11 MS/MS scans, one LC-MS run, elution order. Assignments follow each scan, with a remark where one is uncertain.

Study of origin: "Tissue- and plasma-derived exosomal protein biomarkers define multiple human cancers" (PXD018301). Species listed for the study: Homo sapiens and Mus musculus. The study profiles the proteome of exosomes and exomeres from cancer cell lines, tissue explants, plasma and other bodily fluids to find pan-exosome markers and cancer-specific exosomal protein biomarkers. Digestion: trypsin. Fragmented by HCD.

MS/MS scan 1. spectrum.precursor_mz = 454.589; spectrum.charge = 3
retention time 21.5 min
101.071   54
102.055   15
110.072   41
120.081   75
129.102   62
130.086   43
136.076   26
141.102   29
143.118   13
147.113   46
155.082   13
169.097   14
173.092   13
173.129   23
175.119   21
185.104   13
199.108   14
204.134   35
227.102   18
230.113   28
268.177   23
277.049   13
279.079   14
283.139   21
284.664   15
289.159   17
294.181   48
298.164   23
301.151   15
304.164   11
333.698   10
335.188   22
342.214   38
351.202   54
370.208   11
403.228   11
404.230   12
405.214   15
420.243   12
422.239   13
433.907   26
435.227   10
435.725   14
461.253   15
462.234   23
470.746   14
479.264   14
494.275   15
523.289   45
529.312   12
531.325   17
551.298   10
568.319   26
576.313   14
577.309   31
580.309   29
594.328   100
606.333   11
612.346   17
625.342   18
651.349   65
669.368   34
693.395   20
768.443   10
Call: (cam)-KRPETVATQFK, probability 50% / KRPE(cam)TVATQFK, probability 20%
Neutral mass: 1360.745 Da
Explained peaks for the first candidate:
  594.328 y5
  120.081 immonium F
  651.349 b5-H2O
  129.102 y1-H2O
  101.071 immonium Q
  294.181 y2
  147.113 y1
  523.289 y4
  130.086 y1-NH3
  669.368 b5
  580.309 y10-NH3 2+
  230.113 internal-TQ
  568.319 b4
  335.188 b5 2+
  283.139 internal-ATQ-H2O
  693.395 y6
  227.102 internal-PE
  102.055 immonium E
  301.151 internal-ATQ
  284.664 b4 2+
  405.214 y3-NH3
  199.108 internal-PE-CO
  576.313 y5-H2O
  155.082 internal-AT-H2O
  173.092 internal-AT
  422.239 y3
  404.230 y3-H2O
  420.243 b7 2+
  551.298 b4-NH3
  768.443 b6

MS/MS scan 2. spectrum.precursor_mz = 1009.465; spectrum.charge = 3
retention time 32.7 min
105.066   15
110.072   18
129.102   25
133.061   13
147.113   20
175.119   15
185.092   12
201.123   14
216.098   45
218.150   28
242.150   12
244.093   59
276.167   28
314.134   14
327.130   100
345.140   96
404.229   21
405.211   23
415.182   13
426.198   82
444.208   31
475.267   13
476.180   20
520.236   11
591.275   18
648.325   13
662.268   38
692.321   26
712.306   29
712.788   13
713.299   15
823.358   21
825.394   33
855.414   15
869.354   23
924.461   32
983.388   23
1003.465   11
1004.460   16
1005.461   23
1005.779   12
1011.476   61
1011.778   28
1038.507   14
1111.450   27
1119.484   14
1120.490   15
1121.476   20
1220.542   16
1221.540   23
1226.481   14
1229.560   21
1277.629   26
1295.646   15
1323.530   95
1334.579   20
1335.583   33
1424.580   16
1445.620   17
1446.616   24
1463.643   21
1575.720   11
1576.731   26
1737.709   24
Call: SQEMVHLVNKESSETPDQFM(ox)TADETR as its M+1 isotope, probability 60% / SQEMVHLVNKESSETP(ox)DQFMTADETR as its M+1 isotope, probability 30%
Source protein: CD44 antigen (CD44, P16070); Protein's organism: Homo sapiens; Neutral mass: 3025.373 Da (M+1 peak)
Explained peaks for the first candidate:
  327.130 b3-H2O
  345.140 b3
  216.098 b2
  825.394 b7
  924.461 b8
  712.306 b6
  276.167 y2
  692.321 y6
  1277.629 b11-H2O
  405.211 y3
  476.180 b4
  110.072 immonium H
  591.275 y5
  175.119 y1
  1295.646 b11
  1038.507 b9
  314.134 internal-TPD
  415.182 internal-SETP
  648.325 b11 2+
  520.236 y4

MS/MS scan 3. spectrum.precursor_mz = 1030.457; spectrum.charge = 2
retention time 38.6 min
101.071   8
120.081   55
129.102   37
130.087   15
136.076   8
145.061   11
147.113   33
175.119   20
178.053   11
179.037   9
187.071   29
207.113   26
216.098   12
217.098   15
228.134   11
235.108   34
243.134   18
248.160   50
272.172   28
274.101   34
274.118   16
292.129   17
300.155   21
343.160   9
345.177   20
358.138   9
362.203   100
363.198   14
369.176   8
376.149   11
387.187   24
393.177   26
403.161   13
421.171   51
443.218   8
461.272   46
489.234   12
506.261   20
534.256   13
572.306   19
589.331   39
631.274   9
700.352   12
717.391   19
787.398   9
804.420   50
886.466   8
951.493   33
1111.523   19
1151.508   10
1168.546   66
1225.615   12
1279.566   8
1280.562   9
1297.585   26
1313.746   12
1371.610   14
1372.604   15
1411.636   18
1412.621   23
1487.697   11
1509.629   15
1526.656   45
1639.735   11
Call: FSGELNN(deam)EGC(cam)FSQQVNTK, probability 70% / FSGELN(deam)NEGC(cam)FSQQVNTK, probability 30%
Source protein: Alpha-2-macroglobulin (A2M, Q7SIH1); Protein's organism: Bos taurus; Neutral mass: 2058.899 Da
Explained peaks for the first candidate:
  362.203 y3
  1168.546 y10
  120.081 immonium F
  421.171 b4
  804.420 y7
  248.160 y2
  461.272 y4
  1526.656 y13
  589.331 y5
  129.102 y1-H2O
  274.101 internal-SGE
  235.108 b2
  951.493 y8
  147.113 y1
  187.071 internal-GE
  207.113 a2
  1297.585 y11
  393.177 a4
  387.187 internal-SGEL
  1412.621 y12
  300.155 internal-GEL
  506.261 a5
  345.177 y3-NH3
  572.306 y5-NH3
  717.391 y6
  1111.523 y9
  243.134 internal-EL
  292.129 b3
  274.118 b3-H2O
  1509.629 y13-NH3
  130.087 y1-NH3
  217.098 b2-H2O
  534.256 b5
  403.161 b4-H2O
  216.098 internal-SQ
  1639.735 y14
  228.134 internal-LN
  145.061 internal-SG
  1151.508 y10-NH3
  631.274 b6-NH3
  343.160 internal-LNN(deam)
  1280.562 y11-NH3
  787.398 y7-NH3
  1279.566 y11-H2O
  101.071 immonium Q

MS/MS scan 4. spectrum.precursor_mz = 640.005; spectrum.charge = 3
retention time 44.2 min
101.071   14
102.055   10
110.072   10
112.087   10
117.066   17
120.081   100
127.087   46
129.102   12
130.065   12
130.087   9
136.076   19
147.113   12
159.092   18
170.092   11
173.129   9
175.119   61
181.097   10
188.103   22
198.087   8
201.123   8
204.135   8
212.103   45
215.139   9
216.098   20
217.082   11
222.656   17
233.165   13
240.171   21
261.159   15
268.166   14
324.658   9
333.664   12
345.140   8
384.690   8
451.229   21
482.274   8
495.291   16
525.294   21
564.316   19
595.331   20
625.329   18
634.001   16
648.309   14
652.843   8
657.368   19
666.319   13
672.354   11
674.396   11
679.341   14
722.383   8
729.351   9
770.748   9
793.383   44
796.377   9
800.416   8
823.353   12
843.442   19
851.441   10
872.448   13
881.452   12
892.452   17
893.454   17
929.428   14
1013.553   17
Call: (cam)-SAEIRDAETTLTELRR, probability 70%
Neutral mass: 1916.993 Da
Explained peaks:
  175.119 y1
  188.103 a2
  525.294 y13 3+
  595.331 y10 2+
  216.098 b2
  657.368 y5-NH3
  843.442 y14-NH3 2+
  117.066 a1
  222.656 y3 2+
  634.001 p-H2O 3+
  495.291 y8 2+
  929.428 b8
  872.448 b15 2+
  674.396 y5
  112.087 immonium R-NH3
  102.055 immonium E
  729.351 b6
  345.140 b3
  198.087 b2-H2O
  722.383 y12-NH3 2+
  652.843 y11 2+

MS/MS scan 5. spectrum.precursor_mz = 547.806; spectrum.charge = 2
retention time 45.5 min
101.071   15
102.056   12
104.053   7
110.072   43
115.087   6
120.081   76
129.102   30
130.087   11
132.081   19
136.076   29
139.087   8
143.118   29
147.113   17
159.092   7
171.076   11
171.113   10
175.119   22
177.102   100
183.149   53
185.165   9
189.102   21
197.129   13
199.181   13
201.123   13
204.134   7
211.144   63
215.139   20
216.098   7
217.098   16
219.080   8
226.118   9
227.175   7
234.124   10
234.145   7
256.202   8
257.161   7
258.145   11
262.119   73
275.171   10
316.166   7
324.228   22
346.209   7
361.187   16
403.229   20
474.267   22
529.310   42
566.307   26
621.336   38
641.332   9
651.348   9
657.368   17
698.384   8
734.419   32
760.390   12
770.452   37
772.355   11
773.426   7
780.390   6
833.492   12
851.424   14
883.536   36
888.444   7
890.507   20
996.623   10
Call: (cam)-FGVIFAGAQK, probability 85%
Mods: carbamidomethylation on the N-terminus; Neutral mass: 1093.597 Da; Order taken from the database: none
Explained peaks:
  177.102 a1
  120.081 immonium F
  262.119 b2
  621.336 b5
  734.419 y7
  129.102 y1-H2O
  474.267 b4
  403.229 y4
  890.507 y9
  147.113 y1
  361.187 b3
  101.071 immonium Q
  833.492 y8
  130.087 y1-NH3
  258.145 y2-NH3
  234.124 a2
  275.171 y2
  346.209 y3
  257.161 y2-H2O

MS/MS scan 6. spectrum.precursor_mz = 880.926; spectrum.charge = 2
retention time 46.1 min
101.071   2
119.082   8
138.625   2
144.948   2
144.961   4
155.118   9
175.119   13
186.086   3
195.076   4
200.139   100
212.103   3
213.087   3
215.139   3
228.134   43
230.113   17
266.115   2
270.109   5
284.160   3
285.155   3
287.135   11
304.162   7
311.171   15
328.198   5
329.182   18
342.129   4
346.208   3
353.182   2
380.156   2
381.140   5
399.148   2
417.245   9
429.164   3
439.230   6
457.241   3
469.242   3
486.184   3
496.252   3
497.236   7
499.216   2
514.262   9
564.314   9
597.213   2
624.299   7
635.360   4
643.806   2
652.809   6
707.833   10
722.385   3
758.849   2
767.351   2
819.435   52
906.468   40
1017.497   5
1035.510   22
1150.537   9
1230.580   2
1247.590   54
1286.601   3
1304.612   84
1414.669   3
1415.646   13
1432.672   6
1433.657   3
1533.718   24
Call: (cam)-GITQGPDESPSAFLER, probability 50%
Neutral mass: 1759.837 Da
Explained peaks:
  200.139 a2
  1304.612 y12
  1247.590 y11
  819.435 y7
  228.134 b2
  906.468 y8
  1533.718 y14
  1035.510 y9
  329.182 b3
  230.113 internal-TQ
  311.171 b3-H2O
  1415.646 y13-NH3
  175.119 y1
  287.135 y2-NH3
  707.833 y13-H2O 2+
  564.314 y4
  1150.537 y10
  417.245 y3
  514.262 b5
  304.162 y2
  624.299 y11 2+
  497.236 b5-NH3
  652.809 y12 2+
  1432.672 y13
  439.230 b4-H2O
  1017.497 y9-H2O
  270.109 internal-GPD
  342.129 internal-PDE
  722.385 y6
  1414.669 y13-H2O
  457.241 b4
  1286.601 y12-H2O
  215.139 internal-IT
  212.103 internal-TQ-H2O
  186.086 internal-QG
  213.087 internal-PD
  496.252 b5-H2O
  429.164 internal-PDES
  399.148 internal-GPDE
  643.806 y12-H2O 2+
  758.849 y14-NH3 2+
  101.071 immonium Q

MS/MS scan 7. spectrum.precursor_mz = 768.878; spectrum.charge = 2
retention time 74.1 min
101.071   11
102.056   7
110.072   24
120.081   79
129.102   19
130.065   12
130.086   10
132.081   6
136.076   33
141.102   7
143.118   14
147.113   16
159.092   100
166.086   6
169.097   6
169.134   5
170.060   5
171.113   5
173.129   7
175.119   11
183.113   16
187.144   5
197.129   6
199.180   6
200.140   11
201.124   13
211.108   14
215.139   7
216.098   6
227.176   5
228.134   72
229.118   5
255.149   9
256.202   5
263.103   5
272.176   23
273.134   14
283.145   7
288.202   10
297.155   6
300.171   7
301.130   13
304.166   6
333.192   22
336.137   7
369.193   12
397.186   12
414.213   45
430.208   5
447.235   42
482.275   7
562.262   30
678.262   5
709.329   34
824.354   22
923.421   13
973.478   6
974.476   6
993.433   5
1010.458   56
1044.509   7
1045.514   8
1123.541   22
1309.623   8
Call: LNWLSVDFN(deam)NWK, probability 98%
Mods: deamidation on N9; Neutral mass: 1535.741 Da; Order taken from the database: L1-N2
Explained peaks:
  159.092 immonium W
  120.081 immonium F
  228.134 b2
  1010.458 y8
  414.213 b3
  447.235 y3
  709.329 y5
  562.262 y4
  272.176 internal-WL-CO
  824.354 y6
  1123.541 y9
  333.192 y2
  129.102 y1-H2O
  183.113 internal-LS-H2O
  147.113 y1
  273.134 internal-NW-CO
  211.108 b2-NH3
  301.130 internal-NW
  923.421 y7
  201.124 internal-LS
  397.186 b3-NH3
  200.140 a2
  130.086 y1-NH3
  1309.623 y10
  173.129 internal-LS-CO
  300.171 internal-WL
  263.103 internal-DF
  430.208 y3-NH3
  993.433 y8-NH3

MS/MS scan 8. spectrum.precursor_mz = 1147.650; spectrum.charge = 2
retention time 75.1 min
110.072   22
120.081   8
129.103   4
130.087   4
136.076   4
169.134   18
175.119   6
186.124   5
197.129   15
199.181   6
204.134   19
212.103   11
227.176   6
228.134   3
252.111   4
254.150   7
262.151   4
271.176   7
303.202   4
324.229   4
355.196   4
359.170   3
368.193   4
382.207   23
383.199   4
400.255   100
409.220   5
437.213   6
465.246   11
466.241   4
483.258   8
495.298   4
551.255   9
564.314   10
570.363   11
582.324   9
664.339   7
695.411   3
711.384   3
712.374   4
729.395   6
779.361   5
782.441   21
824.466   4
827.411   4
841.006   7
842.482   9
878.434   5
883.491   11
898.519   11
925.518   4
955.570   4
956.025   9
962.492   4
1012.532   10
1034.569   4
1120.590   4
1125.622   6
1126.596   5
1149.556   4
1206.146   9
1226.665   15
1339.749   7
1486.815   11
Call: unassigned
Neutral mass: 2293.285 Da

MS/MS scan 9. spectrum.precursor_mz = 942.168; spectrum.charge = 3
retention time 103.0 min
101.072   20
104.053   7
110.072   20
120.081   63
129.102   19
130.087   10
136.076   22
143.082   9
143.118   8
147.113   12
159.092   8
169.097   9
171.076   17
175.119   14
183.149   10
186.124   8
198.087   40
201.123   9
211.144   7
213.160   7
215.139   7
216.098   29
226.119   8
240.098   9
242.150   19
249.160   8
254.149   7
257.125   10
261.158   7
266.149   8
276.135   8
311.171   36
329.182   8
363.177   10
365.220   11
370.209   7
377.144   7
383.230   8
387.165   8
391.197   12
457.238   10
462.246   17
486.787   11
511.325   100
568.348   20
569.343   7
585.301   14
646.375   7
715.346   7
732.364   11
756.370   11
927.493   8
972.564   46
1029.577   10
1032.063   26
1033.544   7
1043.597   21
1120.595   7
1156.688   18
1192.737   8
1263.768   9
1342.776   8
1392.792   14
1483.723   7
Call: (cam)-GTLQQFVDNFFQSVLAPGHAVPPAVK, probability 40%
Neutral mass: 2823.482 Da
Explained peaks:
  511.325 y5
  120.081 immonium F
  972.564 y10
  198.087 b2-H2O
  311.171 b3-H2O
  216.098 b2
  1043.597 y11
  110.072 immonium H
  101.072 immonium Q
  242.150 internal-LQ
  129.102 y1-H2O
  1156.688 y12
  462.246 internal-PGHAV
  585.301 b5
  147.113 y1
  365.220 internal-AVPP
  732.364 b6
  486.787 y10 2+
  130.087 y1-NH3
  457.238 b4
  257.125 internal-QQ
  363.177 internal-APGH
  169.097 internal-AP
  226.119 internal-APG
  1342.776 y14
  329.182 b3
  276.135 internal-QF
  266.149 internal-PPA
  715.346 b6-NH3
  370.209 internal-LQQ
  215.139 internal-TL
  1120.595 y21 2+
  377.144 internal-DNF
  213.160 internal-VL

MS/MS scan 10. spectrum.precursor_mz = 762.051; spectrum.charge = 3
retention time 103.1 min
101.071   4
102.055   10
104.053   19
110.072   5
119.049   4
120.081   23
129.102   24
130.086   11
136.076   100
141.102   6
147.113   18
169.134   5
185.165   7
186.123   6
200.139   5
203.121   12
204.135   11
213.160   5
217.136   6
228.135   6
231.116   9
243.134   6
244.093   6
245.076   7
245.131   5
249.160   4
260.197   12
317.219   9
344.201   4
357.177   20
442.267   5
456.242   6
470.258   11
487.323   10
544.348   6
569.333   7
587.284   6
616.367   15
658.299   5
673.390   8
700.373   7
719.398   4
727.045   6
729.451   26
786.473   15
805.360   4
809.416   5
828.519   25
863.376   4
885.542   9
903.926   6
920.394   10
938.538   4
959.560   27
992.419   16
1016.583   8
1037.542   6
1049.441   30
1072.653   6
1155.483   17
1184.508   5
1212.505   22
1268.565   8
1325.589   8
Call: K(cam)LEDDFDEYIMVIENIIK, probability 25% / (cam)-KLEDDFDEYIMVIENIIK, probability 15% / KLE(cam)DDFDEYIMVIENIIK, probability 10% / KLED(cam)DFDEYIMVIENIIK, probability 10%
Neutral mass: 2283.131 Da
Explained peaks for the first candidate:
  136.076 immonium Y
  1049.441 b8
  959.560 y8
  729.451 y6
  828.519 y7
  129.102 y1-H2O
  120.081 immonium F
  1212.505 b9
  357.177 internal-IEN
  104.053 immonium M
  147.113 y1
  616.367 y5
  203.121 internal-MV-CO
  260.197 y2
  130.086 y1-NH3
  470.258 internal-IENI
  487.323 y4
  920.394 b7
  102.055 immonium E
  231.116 internal-MV
  1325.589 b10
  185.165 internal-VI-CO
  245.076 internal-ED
  217.136 internal-IM-CO
  141.102 b2-H2O 2+
  244.093 internal-EN
  228.135 internal-NI
  243.134 internal-LE
  456.242 internal-VIEN
  1072.653 y9
  245.131 internal-IM
  213.160 internal-VI
  658.299 b5
  200.139 internal-NI-CO
  1184.508 a9
  344.201 internal-IMV

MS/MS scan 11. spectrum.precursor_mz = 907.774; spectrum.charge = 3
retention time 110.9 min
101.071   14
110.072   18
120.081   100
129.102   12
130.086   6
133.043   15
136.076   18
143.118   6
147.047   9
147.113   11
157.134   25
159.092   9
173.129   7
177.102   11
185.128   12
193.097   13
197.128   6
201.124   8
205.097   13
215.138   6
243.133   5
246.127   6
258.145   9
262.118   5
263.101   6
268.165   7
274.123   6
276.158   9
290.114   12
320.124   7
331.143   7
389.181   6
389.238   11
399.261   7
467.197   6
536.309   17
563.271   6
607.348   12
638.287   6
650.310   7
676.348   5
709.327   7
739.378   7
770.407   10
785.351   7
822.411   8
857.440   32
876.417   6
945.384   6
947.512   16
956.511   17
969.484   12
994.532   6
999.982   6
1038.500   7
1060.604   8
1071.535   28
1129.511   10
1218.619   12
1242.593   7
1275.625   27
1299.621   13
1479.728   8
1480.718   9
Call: AIN(deam)GQHSLFC(cam)LGFGFDVSYAFLEK, probability 90%
Mods: deamidation on N3 and carbamidomethylation on C10; Source protein: Inter-alpha-trypsin inhibitor heavy chain H4 (ITIH4, Q3T052); Protein's organism: Bos taurus; Neutral mass: 2720.300 Da; Order taken from the database: A1-I2, N3-S7, G14-F15
Explained peaks:
  120.081 immonium F
  857.440 y7
  1071.535 y9
  1275.625 y11
  157.134 a2
  136.076 immonium Y
  110.072 immonium H
  536.309 y4
  956.511 y8
  133.043 immonium C(cam)
  101.071 immonium Q
  205.097 internal-GF
  1299.621 b12
  129.102 y1-H2O
  607.348 y5
  185.128 b2
  969.484 b9
  147.113 y1
  177.102 internal-GF-CO
  389.238 y3
  770.407 y6
  1129.511 b10
  258.145 y2-H2O
  276.158 y2
  1479.728 y13
  201.124 internal-SL
  822.411 b8
  1242.593 b11
  173.129 internal-SL-CO
  331.143 internal-C(cam)LG
  320.124 internal-GFD
  709.327 b7
  650.310 b12 2+
  246.127 internal-C(cam)L-CO
  274.123 internal-C(cam)L
  215.138 internal-LE-CO
  263.101 internal-FD
  130.086 y1-NH3
  262.118 internal-GFG
  243.133 internal-LE